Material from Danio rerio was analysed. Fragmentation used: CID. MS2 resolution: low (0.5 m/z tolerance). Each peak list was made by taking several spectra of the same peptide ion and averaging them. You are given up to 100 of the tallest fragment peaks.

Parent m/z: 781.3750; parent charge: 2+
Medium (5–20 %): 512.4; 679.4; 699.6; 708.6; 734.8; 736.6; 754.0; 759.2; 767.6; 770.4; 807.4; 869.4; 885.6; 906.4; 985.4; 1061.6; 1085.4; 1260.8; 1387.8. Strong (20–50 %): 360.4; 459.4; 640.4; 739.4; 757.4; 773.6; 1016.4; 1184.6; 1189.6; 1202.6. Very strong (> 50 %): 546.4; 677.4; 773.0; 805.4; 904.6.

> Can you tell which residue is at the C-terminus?
Arginine (R).

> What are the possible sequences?
GWEEGVVQMSVGQR 99%

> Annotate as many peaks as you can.
ion	m/z
y8	904.6
y7	805.4
y6	677.4
y5	546.4
b9	1016.4
b11	1202.6
y3	360.4
b11-H2O	1184.6
y4	459.4
b7	757.4
b6-H2O	640.4
b7-H2O	739.4
y11	1189.6
b8	885.6
b13	1387.8

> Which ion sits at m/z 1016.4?
Ion b9 is the peak at m/z 1016.4: the first 9 residues (GWEEGVVQM), charge 1+.

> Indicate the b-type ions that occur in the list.
b7, b8, b9, b11 and b13.

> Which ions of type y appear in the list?
y3, y4, y5, y6, y7, y8 and y11.